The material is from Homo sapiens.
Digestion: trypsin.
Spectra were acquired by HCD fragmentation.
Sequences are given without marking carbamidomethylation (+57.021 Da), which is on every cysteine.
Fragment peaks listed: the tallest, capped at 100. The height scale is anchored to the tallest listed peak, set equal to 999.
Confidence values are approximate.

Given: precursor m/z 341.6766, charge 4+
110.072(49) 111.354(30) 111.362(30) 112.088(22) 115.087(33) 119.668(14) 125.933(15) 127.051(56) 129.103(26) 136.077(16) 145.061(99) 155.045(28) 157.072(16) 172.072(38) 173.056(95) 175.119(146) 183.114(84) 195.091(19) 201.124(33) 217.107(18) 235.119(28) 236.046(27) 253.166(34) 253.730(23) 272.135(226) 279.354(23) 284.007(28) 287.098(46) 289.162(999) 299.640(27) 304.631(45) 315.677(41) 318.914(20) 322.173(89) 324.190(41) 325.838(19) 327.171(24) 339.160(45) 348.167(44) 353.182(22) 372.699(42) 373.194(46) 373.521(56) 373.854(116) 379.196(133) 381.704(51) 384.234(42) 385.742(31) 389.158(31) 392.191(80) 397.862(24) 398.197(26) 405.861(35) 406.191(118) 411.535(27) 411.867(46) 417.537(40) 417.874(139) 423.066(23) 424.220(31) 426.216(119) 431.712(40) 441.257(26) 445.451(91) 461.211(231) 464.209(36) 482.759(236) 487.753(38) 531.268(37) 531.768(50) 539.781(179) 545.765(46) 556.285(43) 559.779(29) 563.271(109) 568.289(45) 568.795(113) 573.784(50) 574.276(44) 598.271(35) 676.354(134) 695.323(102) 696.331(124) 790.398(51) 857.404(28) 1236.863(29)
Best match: LN[Deamidated]GNLRPHGDNR
Confidence: secure
Next best: -
Molecular formula: C55H90N22O19 | Calculated monoisotopic mass: 1362.6753 Da | Explained intensity: 55% | Protein match: Transcriptional repressor p66-beta (GATAD2B, Q8WXI9) | Location: 79-90 | Species: Homo sapiens | Precursor neutral mass: 1362.677 Da
Assigned peaks: {"y1": 175.119, "y2": 289.162, "y4": 461.211, "y5": 598.271, "y5²⁺": 299.640, "y6": 695.323, "y6²⁺": 348.167, "y7²⁺": 426.216, "y8²⁺": 482.759, "y8³⁺": 322.173, "y9²⁺": 539.781, "y10²⁺": 568.289, "y10³⁺": 379.196, "y11³⁺": 417.537, "y2-NH3": 272.135, "y6-H2O²⁺": 339.160, "y9-NH3²⁺": 531.268, "y10-NH3²⁺": 559.779, "a2": 201.124, "internal-N[Deamidated]G-CO": 145.061, "internal-GN": 172.072, "internal-N[Deamidated]G": 173.056, "internal-PH": 235.119, "internal-N[Deamidated]GN": 287.098, "internal-NLR": 384.234, "internal-GNLR": 441.257, "Imm-H": 110.072, "Imm-R-NH3": 112.088}